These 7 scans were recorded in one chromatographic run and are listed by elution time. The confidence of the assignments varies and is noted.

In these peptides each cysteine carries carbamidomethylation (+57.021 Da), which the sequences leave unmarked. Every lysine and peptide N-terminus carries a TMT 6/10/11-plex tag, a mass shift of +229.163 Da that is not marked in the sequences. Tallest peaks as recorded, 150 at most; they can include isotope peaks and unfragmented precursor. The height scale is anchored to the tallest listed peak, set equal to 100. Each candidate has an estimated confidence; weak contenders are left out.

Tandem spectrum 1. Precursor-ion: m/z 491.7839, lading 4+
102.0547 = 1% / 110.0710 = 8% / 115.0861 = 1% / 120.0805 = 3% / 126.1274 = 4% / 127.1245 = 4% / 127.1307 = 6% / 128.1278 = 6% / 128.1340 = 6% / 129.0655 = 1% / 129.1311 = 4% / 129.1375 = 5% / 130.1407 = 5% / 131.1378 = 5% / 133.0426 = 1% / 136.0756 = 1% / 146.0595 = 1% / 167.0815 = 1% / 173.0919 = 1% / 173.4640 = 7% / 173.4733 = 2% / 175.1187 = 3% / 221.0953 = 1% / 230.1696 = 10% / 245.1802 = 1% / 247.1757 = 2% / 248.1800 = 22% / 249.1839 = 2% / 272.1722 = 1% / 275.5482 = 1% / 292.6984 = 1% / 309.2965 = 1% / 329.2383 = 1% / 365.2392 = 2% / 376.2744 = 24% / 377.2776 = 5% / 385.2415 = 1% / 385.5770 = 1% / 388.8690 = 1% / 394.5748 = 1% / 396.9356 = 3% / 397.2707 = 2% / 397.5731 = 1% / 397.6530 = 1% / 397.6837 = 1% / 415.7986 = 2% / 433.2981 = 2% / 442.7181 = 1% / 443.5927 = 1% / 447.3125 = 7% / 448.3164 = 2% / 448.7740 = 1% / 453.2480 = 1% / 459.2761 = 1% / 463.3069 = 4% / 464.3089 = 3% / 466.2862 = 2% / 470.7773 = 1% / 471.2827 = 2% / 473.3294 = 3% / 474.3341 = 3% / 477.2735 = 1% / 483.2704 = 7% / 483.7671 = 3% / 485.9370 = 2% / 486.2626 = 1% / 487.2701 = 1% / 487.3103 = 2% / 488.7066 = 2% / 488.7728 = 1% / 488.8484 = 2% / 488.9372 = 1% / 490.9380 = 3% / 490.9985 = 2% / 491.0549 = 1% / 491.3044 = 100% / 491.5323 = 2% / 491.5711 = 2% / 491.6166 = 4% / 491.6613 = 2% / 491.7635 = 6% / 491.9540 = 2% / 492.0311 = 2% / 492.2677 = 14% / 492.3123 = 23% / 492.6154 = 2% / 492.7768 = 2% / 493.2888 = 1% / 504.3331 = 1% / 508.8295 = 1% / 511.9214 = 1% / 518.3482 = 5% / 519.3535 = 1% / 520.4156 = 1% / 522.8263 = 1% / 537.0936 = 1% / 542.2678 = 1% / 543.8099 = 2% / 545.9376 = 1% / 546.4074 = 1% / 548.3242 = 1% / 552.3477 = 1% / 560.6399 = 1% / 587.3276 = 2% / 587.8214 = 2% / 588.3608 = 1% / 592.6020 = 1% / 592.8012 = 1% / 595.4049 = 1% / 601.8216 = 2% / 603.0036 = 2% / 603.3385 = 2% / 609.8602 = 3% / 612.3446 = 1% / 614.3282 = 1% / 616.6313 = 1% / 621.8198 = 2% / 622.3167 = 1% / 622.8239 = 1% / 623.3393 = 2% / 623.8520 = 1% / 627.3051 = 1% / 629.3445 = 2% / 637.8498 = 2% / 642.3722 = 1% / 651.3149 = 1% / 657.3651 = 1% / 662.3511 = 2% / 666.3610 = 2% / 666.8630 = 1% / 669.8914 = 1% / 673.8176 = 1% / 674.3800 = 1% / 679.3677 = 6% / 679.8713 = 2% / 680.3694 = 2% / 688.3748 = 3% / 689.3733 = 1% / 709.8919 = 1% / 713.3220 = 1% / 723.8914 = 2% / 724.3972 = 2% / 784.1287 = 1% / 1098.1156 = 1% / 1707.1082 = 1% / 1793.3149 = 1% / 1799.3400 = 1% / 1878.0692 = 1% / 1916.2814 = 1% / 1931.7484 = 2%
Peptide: unknown

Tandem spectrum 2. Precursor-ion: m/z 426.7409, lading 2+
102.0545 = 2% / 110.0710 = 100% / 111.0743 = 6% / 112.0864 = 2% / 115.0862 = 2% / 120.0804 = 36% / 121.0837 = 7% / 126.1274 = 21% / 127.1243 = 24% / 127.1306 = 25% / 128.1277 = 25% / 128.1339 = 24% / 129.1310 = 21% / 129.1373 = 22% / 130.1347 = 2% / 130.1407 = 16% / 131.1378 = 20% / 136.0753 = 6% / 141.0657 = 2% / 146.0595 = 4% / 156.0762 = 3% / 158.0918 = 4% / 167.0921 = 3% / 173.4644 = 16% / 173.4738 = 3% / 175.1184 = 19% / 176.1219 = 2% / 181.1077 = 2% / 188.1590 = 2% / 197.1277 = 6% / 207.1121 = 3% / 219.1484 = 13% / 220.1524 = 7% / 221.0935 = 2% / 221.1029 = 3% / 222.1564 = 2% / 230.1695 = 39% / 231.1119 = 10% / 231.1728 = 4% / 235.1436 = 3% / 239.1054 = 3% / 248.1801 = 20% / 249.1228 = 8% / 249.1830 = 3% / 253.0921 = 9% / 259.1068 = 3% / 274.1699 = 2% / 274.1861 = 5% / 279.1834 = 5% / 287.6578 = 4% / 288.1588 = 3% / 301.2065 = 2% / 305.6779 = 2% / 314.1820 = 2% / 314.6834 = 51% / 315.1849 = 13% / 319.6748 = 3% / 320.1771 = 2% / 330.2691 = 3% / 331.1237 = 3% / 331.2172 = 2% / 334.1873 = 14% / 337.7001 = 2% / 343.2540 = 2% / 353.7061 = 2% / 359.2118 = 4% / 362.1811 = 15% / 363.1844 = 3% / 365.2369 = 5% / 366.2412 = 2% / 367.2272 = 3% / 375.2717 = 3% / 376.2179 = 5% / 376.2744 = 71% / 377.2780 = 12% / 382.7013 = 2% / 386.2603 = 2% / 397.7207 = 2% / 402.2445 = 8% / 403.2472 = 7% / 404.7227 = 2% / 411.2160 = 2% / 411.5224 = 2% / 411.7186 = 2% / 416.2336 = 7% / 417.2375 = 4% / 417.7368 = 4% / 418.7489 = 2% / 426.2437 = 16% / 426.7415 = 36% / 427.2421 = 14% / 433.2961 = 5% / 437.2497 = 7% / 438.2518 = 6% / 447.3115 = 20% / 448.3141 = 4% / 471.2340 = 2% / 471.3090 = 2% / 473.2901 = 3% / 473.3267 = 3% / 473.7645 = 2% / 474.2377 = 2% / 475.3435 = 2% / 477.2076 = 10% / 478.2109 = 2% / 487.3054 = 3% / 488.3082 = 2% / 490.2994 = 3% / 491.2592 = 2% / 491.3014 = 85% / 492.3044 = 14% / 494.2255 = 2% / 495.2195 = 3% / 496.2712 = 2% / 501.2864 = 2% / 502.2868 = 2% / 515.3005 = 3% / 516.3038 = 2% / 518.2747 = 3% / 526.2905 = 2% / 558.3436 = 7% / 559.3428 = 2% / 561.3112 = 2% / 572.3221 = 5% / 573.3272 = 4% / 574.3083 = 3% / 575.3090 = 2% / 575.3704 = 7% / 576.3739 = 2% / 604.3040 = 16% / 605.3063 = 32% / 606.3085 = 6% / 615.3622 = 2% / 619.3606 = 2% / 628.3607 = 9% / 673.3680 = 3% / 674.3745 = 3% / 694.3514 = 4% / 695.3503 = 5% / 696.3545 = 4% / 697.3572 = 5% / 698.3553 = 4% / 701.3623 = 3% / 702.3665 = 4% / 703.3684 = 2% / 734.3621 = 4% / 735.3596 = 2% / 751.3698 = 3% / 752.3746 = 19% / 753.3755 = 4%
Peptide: no confident match

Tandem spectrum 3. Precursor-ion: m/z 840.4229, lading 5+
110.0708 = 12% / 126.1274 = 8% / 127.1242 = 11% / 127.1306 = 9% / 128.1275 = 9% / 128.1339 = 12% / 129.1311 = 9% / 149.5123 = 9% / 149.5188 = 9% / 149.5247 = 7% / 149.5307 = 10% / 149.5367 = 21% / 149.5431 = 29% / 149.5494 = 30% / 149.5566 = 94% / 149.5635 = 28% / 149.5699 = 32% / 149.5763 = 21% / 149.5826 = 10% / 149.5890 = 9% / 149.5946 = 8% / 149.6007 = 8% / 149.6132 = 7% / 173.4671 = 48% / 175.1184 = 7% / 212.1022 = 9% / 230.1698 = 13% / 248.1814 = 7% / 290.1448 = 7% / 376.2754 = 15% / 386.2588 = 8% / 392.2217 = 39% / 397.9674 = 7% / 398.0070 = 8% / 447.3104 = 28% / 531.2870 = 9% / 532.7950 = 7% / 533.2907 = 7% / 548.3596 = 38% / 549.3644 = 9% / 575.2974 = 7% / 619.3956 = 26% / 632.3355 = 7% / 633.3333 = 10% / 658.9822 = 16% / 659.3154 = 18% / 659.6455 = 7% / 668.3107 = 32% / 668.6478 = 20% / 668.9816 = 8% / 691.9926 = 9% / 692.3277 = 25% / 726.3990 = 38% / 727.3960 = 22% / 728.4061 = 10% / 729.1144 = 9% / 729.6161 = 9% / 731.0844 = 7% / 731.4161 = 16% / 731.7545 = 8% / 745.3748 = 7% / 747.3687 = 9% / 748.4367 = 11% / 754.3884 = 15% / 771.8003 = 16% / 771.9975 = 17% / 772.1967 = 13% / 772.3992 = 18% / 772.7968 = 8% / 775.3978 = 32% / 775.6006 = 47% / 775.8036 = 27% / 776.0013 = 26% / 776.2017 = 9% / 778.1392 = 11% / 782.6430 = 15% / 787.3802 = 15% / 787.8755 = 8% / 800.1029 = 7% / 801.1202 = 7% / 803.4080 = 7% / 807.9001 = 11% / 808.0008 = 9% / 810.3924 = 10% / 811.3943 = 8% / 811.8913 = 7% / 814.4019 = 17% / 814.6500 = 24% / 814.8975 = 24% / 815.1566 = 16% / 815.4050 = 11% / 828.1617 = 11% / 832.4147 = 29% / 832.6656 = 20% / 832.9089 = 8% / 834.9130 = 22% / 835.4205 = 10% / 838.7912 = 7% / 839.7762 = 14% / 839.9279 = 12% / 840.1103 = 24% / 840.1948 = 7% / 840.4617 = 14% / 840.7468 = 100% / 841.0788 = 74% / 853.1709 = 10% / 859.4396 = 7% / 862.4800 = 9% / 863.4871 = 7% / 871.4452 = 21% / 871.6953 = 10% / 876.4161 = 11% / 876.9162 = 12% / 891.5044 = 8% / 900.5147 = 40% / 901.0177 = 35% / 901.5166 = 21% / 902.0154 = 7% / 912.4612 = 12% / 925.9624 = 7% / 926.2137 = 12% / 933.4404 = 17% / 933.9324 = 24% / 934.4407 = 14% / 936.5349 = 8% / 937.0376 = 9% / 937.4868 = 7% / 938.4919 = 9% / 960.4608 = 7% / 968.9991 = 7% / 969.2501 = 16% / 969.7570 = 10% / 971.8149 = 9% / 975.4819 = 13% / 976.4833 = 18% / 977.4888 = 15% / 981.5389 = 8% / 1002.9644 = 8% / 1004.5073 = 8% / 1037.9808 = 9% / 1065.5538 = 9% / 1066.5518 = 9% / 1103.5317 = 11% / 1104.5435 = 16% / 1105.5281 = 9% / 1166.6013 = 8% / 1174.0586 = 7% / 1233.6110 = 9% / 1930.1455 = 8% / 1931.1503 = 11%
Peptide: no peptide assigned

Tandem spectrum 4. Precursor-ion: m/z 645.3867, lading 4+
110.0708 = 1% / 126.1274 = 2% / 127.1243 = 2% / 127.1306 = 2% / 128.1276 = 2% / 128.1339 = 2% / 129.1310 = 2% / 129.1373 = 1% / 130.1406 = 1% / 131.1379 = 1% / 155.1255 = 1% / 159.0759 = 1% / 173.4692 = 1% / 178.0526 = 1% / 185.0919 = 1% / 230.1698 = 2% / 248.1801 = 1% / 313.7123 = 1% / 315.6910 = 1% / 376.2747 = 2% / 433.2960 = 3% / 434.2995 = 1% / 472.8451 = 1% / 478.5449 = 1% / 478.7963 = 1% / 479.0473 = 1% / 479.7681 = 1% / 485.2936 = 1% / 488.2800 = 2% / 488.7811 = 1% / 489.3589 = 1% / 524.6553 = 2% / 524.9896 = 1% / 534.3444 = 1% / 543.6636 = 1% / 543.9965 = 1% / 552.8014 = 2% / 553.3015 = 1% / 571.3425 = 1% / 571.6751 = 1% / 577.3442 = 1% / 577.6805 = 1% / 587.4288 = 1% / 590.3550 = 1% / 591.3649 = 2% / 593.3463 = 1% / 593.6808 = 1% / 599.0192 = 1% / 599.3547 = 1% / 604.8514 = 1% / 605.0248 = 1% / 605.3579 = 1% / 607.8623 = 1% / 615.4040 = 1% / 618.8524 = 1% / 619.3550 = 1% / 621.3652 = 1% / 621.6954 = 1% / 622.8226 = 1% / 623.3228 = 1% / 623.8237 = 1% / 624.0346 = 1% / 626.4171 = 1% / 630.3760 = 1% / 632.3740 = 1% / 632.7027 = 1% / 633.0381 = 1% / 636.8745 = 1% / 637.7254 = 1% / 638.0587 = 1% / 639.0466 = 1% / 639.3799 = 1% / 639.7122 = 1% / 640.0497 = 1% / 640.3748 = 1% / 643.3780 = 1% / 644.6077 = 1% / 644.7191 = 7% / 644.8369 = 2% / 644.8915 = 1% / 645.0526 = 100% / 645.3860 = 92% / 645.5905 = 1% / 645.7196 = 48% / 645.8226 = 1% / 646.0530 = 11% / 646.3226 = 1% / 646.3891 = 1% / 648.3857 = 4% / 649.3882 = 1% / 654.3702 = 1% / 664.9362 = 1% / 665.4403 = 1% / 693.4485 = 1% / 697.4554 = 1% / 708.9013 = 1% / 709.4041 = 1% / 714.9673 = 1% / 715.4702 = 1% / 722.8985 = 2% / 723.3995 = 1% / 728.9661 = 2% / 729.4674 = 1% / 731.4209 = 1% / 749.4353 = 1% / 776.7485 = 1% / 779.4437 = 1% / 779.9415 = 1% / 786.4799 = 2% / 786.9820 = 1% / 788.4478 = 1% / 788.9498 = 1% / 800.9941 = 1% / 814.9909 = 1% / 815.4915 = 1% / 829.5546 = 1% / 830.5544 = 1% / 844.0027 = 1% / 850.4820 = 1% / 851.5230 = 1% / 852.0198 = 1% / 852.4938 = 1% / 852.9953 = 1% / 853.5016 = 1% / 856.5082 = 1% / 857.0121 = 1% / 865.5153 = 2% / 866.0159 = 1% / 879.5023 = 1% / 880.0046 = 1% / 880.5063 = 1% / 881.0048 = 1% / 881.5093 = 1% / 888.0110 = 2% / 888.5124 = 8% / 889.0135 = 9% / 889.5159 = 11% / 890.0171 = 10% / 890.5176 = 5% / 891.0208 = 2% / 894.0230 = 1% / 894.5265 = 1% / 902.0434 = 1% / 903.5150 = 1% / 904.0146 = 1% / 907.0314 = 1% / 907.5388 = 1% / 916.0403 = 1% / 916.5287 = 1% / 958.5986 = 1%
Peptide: KKPGMVGANGTTTGGTGK
Certainty: 0.90
Calculated monoisotopic mass: 2577.5084 Da; Bond coverage: 13 of 17; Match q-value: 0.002; Order not shown by the fragments: P3-M5, N9-T11
Annotated peaks: 645.39: prec⁴⁺; 648.39: y5; 433.30: y2; 128.13: reporter ion; 128.13: reporter ion; 127.13: reporter ion; 591.36: y4; 129.13: reporter ion; 376.27: y1; 230.17: cleaved tag; 126.13: reporter ion; 728.97: b8²⁺; 127.12: reporter ion; 129.14: reporter ion; 749.44: y6; 131.14: reporter ion; 130.14: reporter ion; 534.34: y3; 630.38: y5-H2O; 729.47: b8²⁺ isotope; 649.39: y5 isotope; 856.51: b11-NH3²⁺; 907.03: b12-NH3²⁺; 693.45: b7²⁺; 907.54: b12-NH3²⁺ isotope; 643.38: int KPGM; 315.69: y5-H2O²⁺; 857.01: b11-NH3²⁺ isotope; 615.40: b5²⁺; 587.43: b1; 434.30: y2 isotope; 731.42: y6-H2O; 665.44: b6²⁺ isotope; 850.48: y7; 472.85: b2²⁺; 664.94: b6²⁺

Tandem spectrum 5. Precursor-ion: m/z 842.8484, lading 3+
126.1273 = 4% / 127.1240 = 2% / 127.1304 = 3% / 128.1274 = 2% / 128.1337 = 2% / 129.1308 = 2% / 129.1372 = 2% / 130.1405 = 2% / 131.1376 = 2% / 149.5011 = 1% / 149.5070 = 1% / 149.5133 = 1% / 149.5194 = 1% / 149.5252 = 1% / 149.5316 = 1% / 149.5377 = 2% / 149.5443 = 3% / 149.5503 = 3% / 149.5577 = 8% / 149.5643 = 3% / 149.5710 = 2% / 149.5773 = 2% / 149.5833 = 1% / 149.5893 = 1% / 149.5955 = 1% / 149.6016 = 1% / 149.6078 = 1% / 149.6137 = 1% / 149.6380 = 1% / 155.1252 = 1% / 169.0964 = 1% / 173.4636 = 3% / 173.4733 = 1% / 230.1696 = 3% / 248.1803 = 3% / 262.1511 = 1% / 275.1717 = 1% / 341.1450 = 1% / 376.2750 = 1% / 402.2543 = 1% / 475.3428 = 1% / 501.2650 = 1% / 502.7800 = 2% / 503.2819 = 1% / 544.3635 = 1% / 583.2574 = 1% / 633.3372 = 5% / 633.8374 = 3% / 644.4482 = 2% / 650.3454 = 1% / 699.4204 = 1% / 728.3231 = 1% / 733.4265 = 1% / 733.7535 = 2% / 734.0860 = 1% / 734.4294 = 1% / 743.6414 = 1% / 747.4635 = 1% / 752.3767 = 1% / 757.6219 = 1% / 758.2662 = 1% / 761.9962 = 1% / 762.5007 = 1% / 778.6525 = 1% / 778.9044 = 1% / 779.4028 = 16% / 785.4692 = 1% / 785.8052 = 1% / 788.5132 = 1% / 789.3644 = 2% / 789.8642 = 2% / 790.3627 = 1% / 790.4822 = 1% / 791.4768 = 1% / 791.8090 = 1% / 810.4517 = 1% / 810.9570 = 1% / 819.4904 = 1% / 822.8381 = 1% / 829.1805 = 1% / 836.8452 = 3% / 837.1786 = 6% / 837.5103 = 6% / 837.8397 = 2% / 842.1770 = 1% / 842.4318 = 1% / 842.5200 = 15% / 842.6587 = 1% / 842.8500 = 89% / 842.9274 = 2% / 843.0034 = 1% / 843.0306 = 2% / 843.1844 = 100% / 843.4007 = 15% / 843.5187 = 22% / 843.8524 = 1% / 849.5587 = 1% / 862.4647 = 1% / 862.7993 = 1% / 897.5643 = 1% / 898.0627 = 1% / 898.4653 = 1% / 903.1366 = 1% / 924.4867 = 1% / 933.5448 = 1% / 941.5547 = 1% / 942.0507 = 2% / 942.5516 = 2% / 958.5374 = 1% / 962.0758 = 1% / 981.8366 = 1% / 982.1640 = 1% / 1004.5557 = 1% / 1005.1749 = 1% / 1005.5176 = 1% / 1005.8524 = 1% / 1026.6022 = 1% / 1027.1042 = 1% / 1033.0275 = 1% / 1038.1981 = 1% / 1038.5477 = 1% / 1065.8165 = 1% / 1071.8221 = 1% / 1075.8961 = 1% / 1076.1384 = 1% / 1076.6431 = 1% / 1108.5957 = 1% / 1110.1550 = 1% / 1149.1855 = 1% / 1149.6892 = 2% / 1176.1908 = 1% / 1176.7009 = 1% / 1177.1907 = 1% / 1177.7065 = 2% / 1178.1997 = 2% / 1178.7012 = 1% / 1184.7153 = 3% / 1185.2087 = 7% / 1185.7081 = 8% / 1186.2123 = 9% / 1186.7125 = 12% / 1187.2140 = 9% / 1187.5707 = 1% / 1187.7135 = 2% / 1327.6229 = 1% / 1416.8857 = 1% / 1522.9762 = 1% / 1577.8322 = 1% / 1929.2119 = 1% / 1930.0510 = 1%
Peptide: GKPPVKIDRDEEVK
Certainty: 0.45
Annotated peaks: 842.85: prec³⁺; 837.51: prec-NH3³⁺ isotope; 837.18: prec-NH3³⁺; 126.13: reporter ion; 230.17: cleaved tag; 127.13: reporter ion; 836.85: prec-H2O³⁺; 837.84: prec-NH3³⁺ 2nd isotope; 502.78: y6²⁺; 942.05: y12²⁺; 130.14: reporter ion; 127.12: reporter ion; 129.14: reporter ion; 128.13: reporter ion; 129.13: reporter ion; 644.45: b2; 131.14: reporter ion; 128.13: reporter ion; 942.55: y12²⁺ isotope; 733.43: y4; 762.00: b8²⁺; 898.06: b10²⁺ isotope; 1004.56: y6; 1026.60: b12²⁺; 1027.10: b12²⁺ isotope; 376.28: y1; 503.28: y6²⁺ isotope; 1522.98: b8; 962.08: b11²⁺; 897.56: b10²⁺; 1076.14: b13²⁺; 933.54: y12-NH3²⁺; 762.50: b8²⁺ isotope; 734.43: y4 isotope; 1076.64: b13²⁺ isotope; 475.34: y2

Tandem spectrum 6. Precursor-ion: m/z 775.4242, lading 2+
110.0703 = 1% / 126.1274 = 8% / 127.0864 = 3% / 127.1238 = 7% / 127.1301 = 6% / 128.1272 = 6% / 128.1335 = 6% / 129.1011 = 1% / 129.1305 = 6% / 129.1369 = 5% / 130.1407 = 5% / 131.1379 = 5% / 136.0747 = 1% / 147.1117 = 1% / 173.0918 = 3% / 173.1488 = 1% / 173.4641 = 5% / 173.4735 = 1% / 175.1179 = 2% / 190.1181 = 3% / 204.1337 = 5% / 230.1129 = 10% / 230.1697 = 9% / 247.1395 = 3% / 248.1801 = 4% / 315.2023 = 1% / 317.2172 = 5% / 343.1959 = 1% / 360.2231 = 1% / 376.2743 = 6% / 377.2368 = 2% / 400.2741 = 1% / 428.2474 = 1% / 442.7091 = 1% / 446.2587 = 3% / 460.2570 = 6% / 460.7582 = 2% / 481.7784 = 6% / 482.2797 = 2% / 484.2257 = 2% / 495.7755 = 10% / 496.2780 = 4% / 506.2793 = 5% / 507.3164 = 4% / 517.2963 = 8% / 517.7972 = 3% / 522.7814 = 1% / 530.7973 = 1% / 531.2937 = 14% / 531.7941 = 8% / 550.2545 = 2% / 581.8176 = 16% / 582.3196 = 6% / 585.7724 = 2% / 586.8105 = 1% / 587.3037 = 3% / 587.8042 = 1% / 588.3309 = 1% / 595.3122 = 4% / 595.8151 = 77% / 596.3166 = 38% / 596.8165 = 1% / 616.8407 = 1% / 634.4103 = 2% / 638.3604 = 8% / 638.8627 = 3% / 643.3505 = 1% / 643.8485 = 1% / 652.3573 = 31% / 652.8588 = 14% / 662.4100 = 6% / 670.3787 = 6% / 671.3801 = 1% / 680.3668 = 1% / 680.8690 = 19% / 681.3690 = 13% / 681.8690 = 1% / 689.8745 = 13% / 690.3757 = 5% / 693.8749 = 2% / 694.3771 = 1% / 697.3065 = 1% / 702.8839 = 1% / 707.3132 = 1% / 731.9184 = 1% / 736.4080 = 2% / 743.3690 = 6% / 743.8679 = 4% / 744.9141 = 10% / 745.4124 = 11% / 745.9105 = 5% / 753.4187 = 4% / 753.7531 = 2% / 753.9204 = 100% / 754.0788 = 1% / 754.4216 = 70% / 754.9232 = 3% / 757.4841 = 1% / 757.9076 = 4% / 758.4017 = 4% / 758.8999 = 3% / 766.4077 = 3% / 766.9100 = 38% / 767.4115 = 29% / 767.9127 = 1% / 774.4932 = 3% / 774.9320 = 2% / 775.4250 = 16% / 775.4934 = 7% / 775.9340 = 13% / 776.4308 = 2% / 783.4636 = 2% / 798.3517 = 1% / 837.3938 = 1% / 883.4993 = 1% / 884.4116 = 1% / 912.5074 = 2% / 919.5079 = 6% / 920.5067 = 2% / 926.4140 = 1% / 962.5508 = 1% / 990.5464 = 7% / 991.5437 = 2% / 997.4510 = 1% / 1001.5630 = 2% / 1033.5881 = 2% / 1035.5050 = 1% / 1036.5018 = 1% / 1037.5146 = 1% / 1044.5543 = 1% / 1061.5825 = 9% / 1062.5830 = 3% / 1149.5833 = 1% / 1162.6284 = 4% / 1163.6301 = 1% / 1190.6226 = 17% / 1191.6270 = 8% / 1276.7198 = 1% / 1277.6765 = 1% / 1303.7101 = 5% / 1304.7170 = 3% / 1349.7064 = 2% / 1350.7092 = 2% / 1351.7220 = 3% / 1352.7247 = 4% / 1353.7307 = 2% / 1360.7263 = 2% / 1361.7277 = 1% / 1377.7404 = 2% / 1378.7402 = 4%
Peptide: none found

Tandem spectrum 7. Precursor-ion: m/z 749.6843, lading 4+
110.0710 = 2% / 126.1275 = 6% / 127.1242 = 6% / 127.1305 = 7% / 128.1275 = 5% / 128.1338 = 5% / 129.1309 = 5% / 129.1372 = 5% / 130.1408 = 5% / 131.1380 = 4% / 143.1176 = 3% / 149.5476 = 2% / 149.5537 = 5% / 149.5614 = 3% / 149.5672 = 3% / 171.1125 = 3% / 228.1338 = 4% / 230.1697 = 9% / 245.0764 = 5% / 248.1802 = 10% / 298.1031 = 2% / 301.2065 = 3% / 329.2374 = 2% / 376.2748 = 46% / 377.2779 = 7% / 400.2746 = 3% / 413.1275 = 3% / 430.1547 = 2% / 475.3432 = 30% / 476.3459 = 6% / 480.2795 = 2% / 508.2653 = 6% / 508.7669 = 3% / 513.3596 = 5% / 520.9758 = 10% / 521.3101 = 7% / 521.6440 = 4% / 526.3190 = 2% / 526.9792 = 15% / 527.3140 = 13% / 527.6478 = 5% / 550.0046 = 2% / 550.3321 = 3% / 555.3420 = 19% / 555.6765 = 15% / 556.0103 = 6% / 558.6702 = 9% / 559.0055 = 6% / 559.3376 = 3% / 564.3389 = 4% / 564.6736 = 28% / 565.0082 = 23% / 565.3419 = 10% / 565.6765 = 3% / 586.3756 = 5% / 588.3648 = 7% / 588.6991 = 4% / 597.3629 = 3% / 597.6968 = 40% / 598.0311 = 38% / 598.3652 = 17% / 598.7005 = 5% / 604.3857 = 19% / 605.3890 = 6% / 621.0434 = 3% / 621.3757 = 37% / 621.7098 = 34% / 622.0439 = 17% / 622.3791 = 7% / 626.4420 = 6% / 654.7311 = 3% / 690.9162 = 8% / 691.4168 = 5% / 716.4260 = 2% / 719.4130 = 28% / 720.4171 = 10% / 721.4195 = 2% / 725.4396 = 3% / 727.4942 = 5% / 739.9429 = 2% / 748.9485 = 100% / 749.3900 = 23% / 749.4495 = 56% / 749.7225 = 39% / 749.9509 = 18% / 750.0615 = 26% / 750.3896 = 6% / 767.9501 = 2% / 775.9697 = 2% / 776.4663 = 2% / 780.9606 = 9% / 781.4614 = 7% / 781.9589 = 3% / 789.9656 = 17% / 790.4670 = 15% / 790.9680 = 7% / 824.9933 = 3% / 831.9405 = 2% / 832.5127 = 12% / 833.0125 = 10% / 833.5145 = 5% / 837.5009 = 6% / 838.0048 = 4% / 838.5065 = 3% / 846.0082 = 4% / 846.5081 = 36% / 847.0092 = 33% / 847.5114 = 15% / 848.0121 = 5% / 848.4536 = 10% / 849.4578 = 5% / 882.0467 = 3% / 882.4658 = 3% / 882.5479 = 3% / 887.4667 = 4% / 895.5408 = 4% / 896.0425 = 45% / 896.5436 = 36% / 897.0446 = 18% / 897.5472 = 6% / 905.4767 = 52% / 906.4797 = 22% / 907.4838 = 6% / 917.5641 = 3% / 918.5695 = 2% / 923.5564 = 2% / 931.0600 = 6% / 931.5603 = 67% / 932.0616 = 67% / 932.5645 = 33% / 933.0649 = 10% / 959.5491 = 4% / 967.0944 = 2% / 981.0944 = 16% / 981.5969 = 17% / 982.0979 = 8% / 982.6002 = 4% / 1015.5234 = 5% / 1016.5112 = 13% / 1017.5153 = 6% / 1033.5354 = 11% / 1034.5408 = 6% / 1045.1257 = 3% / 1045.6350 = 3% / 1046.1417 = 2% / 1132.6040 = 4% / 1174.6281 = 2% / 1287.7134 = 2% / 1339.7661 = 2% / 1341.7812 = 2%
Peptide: AVPLDHPDSNYGLLKAELLDK
Certainty: 0.35
Annotated peaks: 931.56: a7; 376.27: y1; 846.51: y5; 932.56: a7 isotope; 604.39: y3; 847.51: y5 isotope; 230.17: cleaved tag; 127.13: reporter ion; 377.28: y1 isotope; 605.39: y3 isotope; 126.13: reporter ion; 127.12: reporter ion; 128.13: reporter ion; 129.14: reporter ion; 129.13: reporter ion; 128.13: reporter ion; 130.14: reporter ion; 586.38: y3-H2O; 131.14: reporter ion; 959.55: b7; 725.44: b5; 400.27: b2; 301.21: b1; 480.28: b7²⁺; 110.07: immonium H

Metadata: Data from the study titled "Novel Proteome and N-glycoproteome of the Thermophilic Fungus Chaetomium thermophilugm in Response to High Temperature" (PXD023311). Species sampled: Thermochaetoides thermophila. Sample conditions: strain: CGMCC 3.17990; material: mycelium; medium: CCM medium; time: 3 days growth; temperature: 30, 50 and 55 °C mixed in one TMT set; fraction: 4. Protease used: trypsin. Precursors were fragmented using HCD; instrument: Q Exactive Plus.